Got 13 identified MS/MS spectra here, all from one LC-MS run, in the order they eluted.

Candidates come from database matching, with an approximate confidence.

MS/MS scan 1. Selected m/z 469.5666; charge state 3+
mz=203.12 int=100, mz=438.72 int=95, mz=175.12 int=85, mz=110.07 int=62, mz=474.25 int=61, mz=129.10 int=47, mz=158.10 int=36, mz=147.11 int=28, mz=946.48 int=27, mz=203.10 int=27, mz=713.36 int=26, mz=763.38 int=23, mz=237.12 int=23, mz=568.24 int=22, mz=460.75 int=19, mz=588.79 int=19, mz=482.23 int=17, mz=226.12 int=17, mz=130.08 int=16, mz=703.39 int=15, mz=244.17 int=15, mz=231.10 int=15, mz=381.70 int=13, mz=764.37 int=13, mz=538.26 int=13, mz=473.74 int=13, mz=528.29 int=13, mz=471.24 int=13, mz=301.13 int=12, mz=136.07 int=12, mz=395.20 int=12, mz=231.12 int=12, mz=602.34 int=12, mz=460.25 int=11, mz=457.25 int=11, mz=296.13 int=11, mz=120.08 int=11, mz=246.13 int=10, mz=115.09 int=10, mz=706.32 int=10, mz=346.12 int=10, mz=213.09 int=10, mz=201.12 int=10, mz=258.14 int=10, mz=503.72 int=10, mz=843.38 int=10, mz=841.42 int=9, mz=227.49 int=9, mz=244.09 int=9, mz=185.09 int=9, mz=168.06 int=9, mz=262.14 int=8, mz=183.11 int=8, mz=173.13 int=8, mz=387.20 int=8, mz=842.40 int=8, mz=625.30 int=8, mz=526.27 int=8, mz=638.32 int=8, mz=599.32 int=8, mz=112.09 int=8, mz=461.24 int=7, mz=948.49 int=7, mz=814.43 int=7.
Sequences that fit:
- MVTEDQTKPTEK - 99%
Chemical formula: C58H99N15O23S
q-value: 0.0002
Source protein: Large ribosomal subunit protein mL39 (MRPL39, A0A3Q1M488)
Position in protein: 320-331
Peak labels:
ion	m/z
a2	203.12
y4	474.25
y1-H2O	129.10
y1	147.11
y8	946.48
y10^2	588.79
y1-NH3	130.08
y6	703.39
y9^2	538.26
y8^2	473.74
b2	231.12
y5	602.34
int TED	346.12
y2-H2O	258.14
y11^2	638.32
y7-NH3	814.43

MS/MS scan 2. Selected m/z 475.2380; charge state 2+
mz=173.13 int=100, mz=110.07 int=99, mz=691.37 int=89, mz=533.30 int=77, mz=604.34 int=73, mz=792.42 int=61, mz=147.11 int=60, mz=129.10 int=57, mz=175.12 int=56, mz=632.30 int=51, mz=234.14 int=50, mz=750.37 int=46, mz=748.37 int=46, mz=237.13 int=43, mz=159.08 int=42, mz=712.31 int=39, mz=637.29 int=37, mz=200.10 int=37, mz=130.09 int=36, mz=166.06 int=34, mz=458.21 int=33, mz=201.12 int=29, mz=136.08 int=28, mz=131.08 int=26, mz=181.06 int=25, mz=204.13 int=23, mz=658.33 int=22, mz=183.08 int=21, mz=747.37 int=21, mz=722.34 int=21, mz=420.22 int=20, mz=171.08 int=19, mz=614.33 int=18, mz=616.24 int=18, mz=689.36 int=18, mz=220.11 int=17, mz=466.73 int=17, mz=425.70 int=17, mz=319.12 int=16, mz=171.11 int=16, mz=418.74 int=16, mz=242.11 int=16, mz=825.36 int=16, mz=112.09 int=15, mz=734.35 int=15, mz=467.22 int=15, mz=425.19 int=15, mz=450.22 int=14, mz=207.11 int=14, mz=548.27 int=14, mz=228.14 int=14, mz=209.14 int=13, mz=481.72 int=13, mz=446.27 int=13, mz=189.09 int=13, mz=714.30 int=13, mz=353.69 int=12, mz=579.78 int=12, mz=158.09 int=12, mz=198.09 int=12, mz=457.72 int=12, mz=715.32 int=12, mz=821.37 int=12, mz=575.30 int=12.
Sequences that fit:
- VQM[+15.9949]EELGK - 90%
Chemical formula: C39H68N10O15S
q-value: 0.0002
Source protein: Plectin (PLEC, A0A3Q1MRS3)
Position in protein: 2402-2409
Peak labels:
ion	m/z
y1	147.11
y1-H2O	129.10
y1-NH3	130.09
y2	204.13
y6	722.34
b5-NH3	616.24
precursor-NH3^2	466.73
y7^2	425.70
b2	228.14
y4	446.27
y5	575.30

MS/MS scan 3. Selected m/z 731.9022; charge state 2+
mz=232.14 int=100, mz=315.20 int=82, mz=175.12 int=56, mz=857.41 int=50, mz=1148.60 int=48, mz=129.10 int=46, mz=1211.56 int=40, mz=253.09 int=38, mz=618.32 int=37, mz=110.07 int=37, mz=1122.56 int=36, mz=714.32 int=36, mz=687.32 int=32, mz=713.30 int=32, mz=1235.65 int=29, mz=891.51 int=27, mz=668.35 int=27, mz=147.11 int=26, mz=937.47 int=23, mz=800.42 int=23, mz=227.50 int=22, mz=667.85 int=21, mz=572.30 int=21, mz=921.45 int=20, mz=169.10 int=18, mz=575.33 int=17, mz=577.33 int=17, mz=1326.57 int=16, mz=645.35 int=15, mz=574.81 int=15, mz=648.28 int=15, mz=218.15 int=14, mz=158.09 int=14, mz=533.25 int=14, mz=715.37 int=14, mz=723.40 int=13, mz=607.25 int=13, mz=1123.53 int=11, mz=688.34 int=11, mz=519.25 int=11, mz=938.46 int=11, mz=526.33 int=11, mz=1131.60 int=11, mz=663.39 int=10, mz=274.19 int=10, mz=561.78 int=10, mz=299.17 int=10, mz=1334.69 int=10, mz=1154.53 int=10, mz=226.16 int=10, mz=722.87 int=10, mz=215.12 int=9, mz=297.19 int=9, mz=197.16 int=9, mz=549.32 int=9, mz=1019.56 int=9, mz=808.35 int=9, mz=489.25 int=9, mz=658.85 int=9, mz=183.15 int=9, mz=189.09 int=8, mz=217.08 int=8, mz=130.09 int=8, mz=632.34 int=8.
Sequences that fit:
- KVLGQHLDQEPAK - 99%
Chemical formula: C64H107N19O20
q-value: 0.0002
Source protein: Involucrin (IVL, A0ABI0P6Q9)
Position in protein: 350-362
Peak labels:
ion	m/z
y3	315.20
b10	1148.60
y1-H2O	129.10
y11^2	618.32
H immonium	110.07
y10	1122.56
y11	1235.65
b8	891.51
y1	147.11
y8	937.47
y7	800.42
y12^2	667.85
y5	572.30
b10^2	574.81
y2	218.15
precursor-NH3^2	723.40
b5	526.33
b10-NH3	1131.60
b6	663.39
y10^2	561.78
int LGQ	299.17
y12	1334.69
y3-H2O	297.19
b9	1019.56
b12^2	658.85
y1-NH3	130.09

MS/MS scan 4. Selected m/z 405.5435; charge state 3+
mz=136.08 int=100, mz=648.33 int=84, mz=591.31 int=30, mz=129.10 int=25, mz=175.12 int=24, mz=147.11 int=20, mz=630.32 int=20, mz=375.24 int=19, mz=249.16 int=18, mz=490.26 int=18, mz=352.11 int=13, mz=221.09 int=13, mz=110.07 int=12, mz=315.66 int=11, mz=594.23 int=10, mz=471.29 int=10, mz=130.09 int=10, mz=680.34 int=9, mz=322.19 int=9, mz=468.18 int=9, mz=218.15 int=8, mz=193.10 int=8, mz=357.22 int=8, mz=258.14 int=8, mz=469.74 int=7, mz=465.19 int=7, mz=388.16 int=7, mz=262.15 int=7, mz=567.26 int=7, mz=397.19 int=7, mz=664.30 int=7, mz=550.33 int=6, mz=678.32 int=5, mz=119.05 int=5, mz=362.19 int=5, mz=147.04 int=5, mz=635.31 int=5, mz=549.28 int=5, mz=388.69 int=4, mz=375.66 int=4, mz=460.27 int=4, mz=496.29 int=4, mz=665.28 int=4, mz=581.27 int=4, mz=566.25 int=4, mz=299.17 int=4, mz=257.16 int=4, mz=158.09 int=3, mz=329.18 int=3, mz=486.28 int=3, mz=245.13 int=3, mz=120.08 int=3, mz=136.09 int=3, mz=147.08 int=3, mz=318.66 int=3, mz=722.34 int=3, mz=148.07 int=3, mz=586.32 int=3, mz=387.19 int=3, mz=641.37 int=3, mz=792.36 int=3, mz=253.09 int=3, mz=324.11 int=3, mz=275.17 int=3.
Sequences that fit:
- YLGGTHDPVQK - 99%
Chemical formula: C54H83N15O17
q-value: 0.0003
Source protein: Carboxylic ester hydrolase (BREH1, F6RL89)
Position in protein: 403-413
Peak labels:
ion	m/z
Y immonium	136.08
y1-H2O	129.10
y1	147.11
a2	249.16
H immonium	110.07
y4	471.29
y1-NH3	130.09
y2-NH3	258.14
y9^2	469.74
y6^2	362.19
y2-H2O	257.16
int LGGT	329.18
y5	586.32
y2	275.17
Likely co-fragmented peptide: YGTDLSR (2+, m/z 406.20): y1 175.12, b2 221.09, y2 262.15, y3 375.24, y4 490.26, y5 591.31, y6 648.33

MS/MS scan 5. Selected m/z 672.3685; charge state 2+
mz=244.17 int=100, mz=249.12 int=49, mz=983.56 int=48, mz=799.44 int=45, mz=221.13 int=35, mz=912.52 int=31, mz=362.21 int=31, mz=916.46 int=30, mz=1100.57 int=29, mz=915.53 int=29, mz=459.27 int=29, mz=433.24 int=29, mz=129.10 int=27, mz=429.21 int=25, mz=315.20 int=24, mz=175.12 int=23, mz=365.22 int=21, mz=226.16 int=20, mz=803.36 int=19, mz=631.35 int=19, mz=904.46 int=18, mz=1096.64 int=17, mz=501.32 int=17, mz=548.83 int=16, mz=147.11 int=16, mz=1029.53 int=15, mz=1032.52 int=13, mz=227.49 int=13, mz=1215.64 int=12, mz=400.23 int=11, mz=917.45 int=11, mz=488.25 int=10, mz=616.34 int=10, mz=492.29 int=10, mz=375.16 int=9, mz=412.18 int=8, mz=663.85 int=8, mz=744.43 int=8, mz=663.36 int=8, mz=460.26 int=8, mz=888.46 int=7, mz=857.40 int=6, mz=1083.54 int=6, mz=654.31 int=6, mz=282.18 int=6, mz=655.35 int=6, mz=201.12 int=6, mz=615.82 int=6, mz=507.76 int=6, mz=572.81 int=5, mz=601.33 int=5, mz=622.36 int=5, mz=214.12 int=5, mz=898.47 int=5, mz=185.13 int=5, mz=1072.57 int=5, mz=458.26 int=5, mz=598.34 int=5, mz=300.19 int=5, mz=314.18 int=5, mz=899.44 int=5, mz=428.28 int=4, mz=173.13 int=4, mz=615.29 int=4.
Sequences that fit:
- KGQDPYNILAPK - 99%
Chemical formula: C61H98N16O18
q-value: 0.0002
Source protein: Cytochrome c oxidase subunit 5B, mitochondrial (COX5B, P00428)
Position in protein: 57-68
Peak labels:
ion	m/z
y2	244.17
b8	916.46
b10	1100.57
y8	915.53
y1-H2O	129.10
b4	429.21
y3	315.20
y2-H2O	226.16
b7	803.36
y1	147.11
b9	1029.53
y11	1215.64
int PYNI	488.25
int PYN	375.16
b4-NH3	412.18
precursor-NH3^2	663.85
precursor-H2O^2	663.36
a8	888.46
b10-NH3	1083.54
int LAP	282.18
int PYNIL	601.33
a10	1072.57
b3	314.18
b8-NH3	899.44
y4	428.28

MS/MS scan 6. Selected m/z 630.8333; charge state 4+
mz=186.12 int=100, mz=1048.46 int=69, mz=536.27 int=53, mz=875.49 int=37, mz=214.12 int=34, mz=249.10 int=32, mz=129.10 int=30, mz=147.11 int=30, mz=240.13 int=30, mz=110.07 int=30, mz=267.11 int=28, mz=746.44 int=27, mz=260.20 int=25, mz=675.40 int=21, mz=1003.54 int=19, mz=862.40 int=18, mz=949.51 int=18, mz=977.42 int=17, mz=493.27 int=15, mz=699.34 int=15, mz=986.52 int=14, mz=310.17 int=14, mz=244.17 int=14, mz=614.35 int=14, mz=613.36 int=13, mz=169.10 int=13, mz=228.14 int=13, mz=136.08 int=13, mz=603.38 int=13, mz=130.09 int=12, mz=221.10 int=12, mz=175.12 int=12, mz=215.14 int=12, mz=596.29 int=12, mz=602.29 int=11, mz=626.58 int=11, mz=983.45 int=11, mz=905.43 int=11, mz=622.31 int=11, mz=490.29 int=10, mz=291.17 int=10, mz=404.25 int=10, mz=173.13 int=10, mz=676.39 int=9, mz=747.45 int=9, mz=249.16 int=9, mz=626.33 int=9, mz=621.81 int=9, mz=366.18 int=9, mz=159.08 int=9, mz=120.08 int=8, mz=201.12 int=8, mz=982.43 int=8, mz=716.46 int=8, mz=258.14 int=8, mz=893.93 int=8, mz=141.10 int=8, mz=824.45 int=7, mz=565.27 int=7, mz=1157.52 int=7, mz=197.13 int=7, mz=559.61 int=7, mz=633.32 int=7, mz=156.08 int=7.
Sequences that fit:
- EHVEKPGNVHHHFQQLLTELK - 90%
Chemical formula: C113H174N34O32
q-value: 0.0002
Peak labels:
ion	m/z
b2-H2O	249.10
y1-H2O	129.10
y1	147.11
H immonium	110.07
b2	267.11
y2	260.20
y16^2	949.51
y1-NH3	130.09
b15^3	602.29
precursor-NH3^4	626.58
y4	490.29
precursor-H2O^4	626.33
b3	366.18
F immonium	120.08
y6	716.46
b15-H2O^2	893.93
b14^3	559.61
Likely co-fragmented peptide: NVADYYPEYK (2+, m/z 631.29): b2 214.12, y2 310.17, y4 536.27, y5 699.34, y6 862.40, y8 1048.46

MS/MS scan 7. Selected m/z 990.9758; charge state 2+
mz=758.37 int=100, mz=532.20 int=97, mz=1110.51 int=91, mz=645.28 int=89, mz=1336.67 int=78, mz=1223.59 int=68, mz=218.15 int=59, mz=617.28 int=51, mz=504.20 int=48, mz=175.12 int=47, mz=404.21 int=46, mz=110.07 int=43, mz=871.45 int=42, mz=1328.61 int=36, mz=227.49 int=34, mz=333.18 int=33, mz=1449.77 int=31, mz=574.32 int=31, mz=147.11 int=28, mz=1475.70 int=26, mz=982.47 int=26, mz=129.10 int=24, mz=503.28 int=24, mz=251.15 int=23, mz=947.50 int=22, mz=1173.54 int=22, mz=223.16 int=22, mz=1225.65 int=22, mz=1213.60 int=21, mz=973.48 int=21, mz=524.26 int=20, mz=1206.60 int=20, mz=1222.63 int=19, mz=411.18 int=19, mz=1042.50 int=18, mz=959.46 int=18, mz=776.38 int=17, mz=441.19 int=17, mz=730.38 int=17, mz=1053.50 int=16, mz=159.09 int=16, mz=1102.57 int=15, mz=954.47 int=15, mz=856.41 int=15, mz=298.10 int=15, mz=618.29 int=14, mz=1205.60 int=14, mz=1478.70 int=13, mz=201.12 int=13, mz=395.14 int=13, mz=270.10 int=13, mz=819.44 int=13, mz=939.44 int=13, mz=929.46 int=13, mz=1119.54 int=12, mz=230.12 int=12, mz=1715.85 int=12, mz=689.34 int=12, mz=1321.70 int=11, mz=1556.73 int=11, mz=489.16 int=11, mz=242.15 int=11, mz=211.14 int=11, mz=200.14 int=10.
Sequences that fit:
- AYC[+57.0215]HILLGNYSDAVADAK - 99%
Chemical formula: C87H133N23O28S
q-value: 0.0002
Source protein: Protein SGT1 homolog (SUGT1, Q2KIK0)
Position in protein: 53-70
Peak labels:
ion	m/z
b6	758.37
b4	532.20
y11	1110.51
b5	645.28
y13	1336.67
y12	1223.59
y2	218.15
a4	504.20
y4	404.21
H immonium	110.07
b7	871.45
y3	333.18
y14	1449.77
y6	574.32
y1	147.11
precursor-NH3^2	982.47
y1-H2O	129.10
y5	503.28
int HI	251.15
int C[+57.0215]HIL	524.26
y12-H2O 13C	1206.60
int C[+57.0215]HI	411.18
b9	1042.50
y8	776.38
y10	1053.50
int C[+57.0215]H	298.10
y12-H2O	1205.60
b13	1478.70
y2-NH3	201.12
b3	395.14
int C[+57.0215]H-CO	270.10
y9	939.44
y7	689.34
y2-H2O	200.14

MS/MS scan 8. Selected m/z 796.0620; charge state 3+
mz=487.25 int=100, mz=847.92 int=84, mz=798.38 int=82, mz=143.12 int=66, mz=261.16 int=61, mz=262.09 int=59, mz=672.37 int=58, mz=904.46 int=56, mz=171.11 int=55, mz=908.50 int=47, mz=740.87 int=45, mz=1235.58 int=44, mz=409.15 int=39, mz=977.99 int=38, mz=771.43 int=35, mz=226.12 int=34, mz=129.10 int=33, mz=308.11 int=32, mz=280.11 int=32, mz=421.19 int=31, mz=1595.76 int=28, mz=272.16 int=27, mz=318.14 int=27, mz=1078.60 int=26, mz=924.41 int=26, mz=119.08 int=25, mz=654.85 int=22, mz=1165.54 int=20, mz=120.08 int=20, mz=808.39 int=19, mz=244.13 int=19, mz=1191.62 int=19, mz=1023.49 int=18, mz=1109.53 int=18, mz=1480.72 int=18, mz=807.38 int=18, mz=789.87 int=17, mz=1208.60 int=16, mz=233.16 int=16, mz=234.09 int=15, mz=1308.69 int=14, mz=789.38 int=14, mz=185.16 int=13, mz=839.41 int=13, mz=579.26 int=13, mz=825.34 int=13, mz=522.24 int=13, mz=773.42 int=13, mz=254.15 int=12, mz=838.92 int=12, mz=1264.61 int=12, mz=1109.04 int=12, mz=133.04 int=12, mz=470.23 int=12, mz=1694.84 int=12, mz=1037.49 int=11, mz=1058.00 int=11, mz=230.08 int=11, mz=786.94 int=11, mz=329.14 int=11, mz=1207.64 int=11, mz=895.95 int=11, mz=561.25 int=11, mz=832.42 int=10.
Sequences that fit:
- GITC[+57.0215]FLVDGDTEGLHVGKPENK - 99%
Chemical formula: C103H164N28O35S
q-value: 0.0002
Source protein: Short/branched chain specific acyl-CoA dehydrogenase, mitochondrial (ACADSB, Q5EAD4)
Position in protein: 231-252
Peak labels:
ion	m/z
y4	487.25
y16^2	847.92
y15^2	798.38
a2	143.12
y2	261.16
int TC[+57.0215]	262.09
y6	672.37
y17^2	904.46
b2	171.11
y8	908.50
y14^2	740.87
int TC[+57.0215]F	409.15
y18^2	977.99
y7	771.43
y1-H2O	129.10
int C[+57.0215]F	308.11
int C[+57.0215]F-CO	280.11
int C[+57.0215]FL	421.19
y15	1595.76
b3	272.16
y10	1078.60
y12^2	654.85
F immonium	120.08
y4^2	244.13
y14	1480.72
y15-NH3^2	789.87
int TC[+57.0215]-CO	234.09
y12	1308.69
y15-H2O^2	789.38
y16-NH3^2	839.41
b5	579.26
int ITC[+57.0215]F	522.24
b3-H2O	254.15
y16-H2O^2	838.92
C(cam) immonium	133.04
y16	1694.84
y19^2	1058.00
y11	1207.64
y17-NH3^2	895.95
b5-H2O	561.25

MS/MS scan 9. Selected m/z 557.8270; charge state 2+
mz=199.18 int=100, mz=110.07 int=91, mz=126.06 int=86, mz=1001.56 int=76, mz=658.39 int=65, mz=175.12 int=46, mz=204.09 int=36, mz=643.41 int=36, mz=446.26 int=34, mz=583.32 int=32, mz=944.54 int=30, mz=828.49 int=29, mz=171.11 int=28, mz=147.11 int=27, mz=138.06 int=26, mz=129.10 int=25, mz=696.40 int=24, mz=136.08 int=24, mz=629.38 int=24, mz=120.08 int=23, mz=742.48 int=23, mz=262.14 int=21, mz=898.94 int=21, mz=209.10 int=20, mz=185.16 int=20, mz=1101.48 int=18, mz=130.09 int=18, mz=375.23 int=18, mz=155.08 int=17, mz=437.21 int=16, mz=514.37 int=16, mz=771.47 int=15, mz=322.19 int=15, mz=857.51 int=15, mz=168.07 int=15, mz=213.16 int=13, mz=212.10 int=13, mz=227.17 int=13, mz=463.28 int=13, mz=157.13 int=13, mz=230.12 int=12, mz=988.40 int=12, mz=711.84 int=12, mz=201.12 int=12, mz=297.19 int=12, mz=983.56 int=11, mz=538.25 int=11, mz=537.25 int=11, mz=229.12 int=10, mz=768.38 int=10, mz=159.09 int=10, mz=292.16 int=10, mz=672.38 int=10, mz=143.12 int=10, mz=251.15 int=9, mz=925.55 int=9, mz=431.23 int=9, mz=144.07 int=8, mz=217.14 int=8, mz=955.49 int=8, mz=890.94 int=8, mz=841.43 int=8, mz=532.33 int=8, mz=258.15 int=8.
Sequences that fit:
- IGSDVELILR - 99%
Chemical formula: C49H87N13O16
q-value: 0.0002
Source protein: Complex III assembly factor LYRM7 (LYRM7, Q2M2S9)
Position in protein: 58-67
Peak labels:
ion	m/z
y9	1001.56
y1	175.12
y5	643.41
y8	944.54
b2	171.11
y6	742.48
y4	514.37
y7	857.51
y9-H2O	983.56
a2	143.12
b3	258.15
Likely co-fragmented peptide: MGPGIGAILER (2+, m/z 557.31): y6 658.39, y7 771.47, y8 828.49, y9 925.55

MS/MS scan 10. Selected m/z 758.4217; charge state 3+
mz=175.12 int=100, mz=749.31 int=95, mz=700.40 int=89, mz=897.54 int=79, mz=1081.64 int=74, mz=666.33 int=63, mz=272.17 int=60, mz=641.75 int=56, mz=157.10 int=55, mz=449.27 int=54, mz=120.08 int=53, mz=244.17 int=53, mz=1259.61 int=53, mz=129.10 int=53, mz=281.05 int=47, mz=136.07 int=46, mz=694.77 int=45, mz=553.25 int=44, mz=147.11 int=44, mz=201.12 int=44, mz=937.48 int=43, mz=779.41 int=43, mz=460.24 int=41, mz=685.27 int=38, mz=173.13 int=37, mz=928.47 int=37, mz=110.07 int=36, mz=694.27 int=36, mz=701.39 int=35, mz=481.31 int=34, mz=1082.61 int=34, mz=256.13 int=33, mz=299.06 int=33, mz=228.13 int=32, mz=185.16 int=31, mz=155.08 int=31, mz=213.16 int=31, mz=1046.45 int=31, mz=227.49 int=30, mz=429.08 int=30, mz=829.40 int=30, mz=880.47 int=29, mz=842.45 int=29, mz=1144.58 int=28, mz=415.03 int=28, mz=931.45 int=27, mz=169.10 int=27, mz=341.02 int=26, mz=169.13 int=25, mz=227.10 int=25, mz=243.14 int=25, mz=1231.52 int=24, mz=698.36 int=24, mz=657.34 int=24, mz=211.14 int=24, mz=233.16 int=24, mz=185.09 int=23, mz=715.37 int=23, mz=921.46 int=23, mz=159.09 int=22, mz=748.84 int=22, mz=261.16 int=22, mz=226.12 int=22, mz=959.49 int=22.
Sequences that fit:
- HAAC[+57.0215]ILLTGPASPSPPGLVSVTK - 90%
Chemical formula: C101H169N27O30S
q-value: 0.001
Source protein: Protein FAM234A (FAM234A, Q2HJE5)
Position in protein: 491-513
Peak labels:
ion	m/z
y9	897.54
y11	1081.64
b6	666.33
y9^2	449.27
y1-H2O	129.10
b5	553.25
y1	147.11
b9	937.48
b7	779.41
b9-H2O^2	460.24
H immonium	110.07
int TGP	256.13
b8	880.47
int GPA	226.12

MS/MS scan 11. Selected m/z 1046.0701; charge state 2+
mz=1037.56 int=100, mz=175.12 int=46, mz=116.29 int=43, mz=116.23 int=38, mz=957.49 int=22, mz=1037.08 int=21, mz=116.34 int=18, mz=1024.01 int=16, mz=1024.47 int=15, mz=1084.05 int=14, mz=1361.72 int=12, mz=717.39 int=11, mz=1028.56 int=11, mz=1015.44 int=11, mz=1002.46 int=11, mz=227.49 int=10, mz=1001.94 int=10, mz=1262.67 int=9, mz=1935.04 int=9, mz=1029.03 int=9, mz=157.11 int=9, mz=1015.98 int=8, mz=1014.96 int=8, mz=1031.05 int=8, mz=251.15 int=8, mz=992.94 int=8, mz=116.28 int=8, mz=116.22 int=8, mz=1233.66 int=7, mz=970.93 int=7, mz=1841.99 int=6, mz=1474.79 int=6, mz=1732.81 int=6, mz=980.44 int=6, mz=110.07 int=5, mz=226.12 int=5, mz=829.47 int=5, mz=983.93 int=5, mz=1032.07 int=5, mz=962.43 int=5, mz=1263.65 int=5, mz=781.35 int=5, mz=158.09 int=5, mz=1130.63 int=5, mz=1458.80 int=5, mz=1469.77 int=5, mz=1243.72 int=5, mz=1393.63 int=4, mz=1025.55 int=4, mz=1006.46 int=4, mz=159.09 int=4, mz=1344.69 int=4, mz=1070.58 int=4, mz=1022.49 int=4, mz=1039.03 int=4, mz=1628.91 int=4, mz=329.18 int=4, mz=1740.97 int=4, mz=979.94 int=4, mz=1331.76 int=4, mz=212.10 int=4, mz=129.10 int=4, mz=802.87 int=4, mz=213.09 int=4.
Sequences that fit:
- RGQLFQVSLTLSQGLSSGGR - 90%
Chemical formula: C89H151N29O29
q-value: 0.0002
Source protein: Protein-glutamine gamma-glutamyltransferase E (TGM3, A6QP57)
Position in protein: 32-51
Peak labels:
ion	m/z
precursor-NH3^2	1037.56
y1	175.12
precursor-H2O^2	1037.08
y13	1262.67
y19	1935.04
y1-H2O	157.11
b18-H2O	1841.99
b7	829.47
y1-NH3	158.09
b10	1130.63
b13	1458.80
b11	1243.72
b15	1628.91
int LSQ	329.18

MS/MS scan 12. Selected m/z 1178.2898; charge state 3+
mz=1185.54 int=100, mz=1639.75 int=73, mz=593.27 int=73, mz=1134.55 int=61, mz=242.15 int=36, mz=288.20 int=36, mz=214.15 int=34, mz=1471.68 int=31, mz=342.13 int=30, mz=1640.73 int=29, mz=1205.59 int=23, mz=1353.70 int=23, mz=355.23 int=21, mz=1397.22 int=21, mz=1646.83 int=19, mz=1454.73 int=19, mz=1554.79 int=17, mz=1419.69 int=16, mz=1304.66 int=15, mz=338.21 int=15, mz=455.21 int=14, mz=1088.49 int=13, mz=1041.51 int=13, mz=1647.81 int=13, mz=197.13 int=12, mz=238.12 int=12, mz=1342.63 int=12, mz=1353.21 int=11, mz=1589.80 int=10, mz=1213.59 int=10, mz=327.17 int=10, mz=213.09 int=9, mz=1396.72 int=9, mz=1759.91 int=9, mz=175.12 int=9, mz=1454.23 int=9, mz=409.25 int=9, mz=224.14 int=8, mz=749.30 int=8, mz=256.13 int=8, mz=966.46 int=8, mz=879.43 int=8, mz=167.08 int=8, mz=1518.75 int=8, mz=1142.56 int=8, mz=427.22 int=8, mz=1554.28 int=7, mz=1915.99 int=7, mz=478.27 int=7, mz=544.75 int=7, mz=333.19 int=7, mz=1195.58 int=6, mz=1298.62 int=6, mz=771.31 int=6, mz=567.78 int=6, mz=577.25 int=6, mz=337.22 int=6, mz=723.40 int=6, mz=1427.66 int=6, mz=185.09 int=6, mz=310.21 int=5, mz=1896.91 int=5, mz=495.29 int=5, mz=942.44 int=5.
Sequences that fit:
- QLIASLDSPQLSQVHGVIQVDVAPASGGGAFSDIR - 99%
Chemical formula: C154H250N44O51
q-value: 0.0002
Source protein: Protein-glutamine gamma-glutamyltransferase K (TGM1, F1MBB7)
Position in protein: 796-830
Peak labels:
ion	m/z
y12	1134.55
b2	242.15
y2	288.20
a2	214.15
y13	1205.59
y27^2 13C	1353.70
b3	355.23
y28^2 13C	1397.22
y29^2 13C	1454.73
y31^2 13C	1554.79
y15	1419.69
y14	1304.66
b3-NH3	338.21
int PAS-H2O	238.12
y27^2	1353.21
y32^2	1589.80
int APAS	327.17
y28^2	1396.72
y18	1759.91
y1	175.12
y29^2	1454.23
b4-NH3	409.25
b2-H2O	224.14
int PAS	256.13
y10	966.46
y9	879.43
y16	1518.75
y31^2	1554.28
y20	1915.99
y12^2	567.78
b3-H2O	337.22
b7-H2O	723.40
b5-H2O	495.29

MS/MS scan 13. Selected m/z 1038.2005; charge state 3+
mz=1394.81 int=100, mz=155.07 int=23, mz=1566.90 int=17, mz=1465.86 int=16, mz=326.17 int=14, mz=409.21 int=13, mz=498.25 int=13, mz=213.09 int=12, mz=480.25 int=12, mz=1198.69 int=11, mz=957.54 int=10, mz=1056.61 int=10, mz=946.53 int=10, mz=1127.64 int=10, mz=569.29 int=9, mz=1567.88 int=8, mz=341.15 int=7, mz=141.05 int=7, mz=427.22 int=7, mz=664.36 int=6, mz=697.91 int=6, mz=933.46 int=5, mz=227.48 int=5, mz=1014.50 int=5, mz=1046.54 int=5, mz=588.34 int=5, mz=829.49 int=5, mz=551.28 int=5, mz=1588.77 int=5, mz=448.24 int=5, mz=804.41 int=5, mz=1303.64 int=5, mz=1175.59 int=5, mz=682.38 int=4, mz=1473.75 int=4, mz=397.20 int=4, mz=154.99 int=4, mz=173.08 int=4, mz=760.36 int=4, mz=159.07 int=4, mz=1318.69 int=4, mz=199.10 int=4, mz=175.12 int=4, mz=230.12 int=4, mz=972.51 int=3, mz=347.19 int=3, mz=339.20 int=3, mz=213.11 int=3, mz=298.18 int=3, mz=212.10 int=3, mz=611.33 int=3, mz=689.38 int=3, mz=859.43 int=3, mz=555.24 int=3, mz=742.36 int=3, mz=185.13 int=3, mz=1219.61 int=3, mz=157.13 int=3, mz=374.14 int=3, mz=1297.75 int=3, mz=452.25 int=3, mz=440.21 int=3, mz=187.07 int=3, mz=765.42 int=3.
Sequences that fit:
- GEELSMLVLLPNEVDGLQELEDQLTAEK - 90%
Chemical formula: C134H222N32O50S
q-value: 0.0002
Peak labels:
ion	m/z
y8	933.46
y18^2	1014.50
y9	1046.54
y14	1588.77
y4	448.24
y7	804.41
y11	1303.64
y10	1175.59
y13	1473.75
b7	760.36
b9	972.51
y3	347.19
y6	689.38
b8	859.43
b2	187.07

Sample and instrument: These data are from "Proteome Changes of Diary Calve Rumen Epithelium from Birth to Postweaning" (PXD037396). The sample originates from Bos taurus. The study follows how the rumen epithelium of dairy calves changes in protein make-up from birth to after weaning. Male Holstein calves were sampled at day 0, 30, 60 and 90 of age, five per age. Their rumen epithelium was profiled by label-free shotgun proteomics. The enzyme used for digestion was trypsin. Fragmentation by HCD; spectra measured on Q Exactive HF.